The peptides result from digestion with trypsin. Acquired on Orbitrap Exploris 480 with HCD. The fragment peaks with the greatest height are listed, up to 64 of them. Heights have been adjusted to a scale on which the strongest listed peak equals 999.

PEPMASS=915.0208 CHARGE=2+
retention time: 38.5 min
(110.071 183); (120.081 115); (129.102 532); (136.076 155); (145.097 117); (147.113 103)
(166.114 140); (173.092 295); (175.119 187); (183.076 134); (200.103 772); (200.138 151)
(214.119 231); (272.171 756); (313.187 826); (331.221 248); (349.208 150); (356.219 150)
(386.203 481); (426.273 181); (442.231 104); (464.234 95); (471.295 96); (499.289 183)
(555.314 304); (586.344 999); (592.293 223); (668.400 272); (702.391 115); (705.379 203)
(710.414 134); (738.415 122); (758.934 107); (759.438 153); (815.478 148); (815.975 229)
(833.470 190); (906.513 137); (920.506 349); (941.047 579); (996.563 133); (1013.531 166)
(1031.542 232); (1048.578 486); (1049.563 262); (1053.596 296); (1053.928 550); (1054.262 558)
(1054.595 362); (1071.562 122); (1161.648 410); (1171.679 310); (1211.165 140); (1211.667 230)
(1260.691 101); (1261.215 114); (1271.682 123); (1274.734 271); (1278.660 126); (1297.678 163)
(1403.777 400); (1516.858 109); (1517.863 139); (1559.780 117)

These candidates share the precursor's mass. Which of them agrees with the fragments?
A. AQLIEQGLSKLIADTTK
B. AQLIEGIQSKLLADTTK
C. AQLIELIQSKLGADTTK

(C)
How many b and y ions does each candidate match? 13 for A, 13 for B and 19 for C.

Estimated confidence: 99%
Marked peaks: {"y1-H2O": 129.10, "y1": 147.11, "b2-NH3": 183.08, "b2": 200.10, "b3": 313.19, "y3": 349.21, "LIE internal": 356.22, "b4": 426.27, "y4": 464.23, "b5": 555.31, "y6": 592.29, "b6": 668.40, "y13++": 702.39, "y7": 705.38, "y14++": 758.93, "y14++ isotope": 759.44, "y15++": 815.48, "y15++ isotope": 815.98, "y8": 833.47, "prec-NH3++": 906.51, "y9": 920.51, "y10-NH3": 1031.54, "y11": 1161.65, "y12": 1274.73, "y13": 1403.78, "y14": 1516.86, "y14 isotope": 1517.86}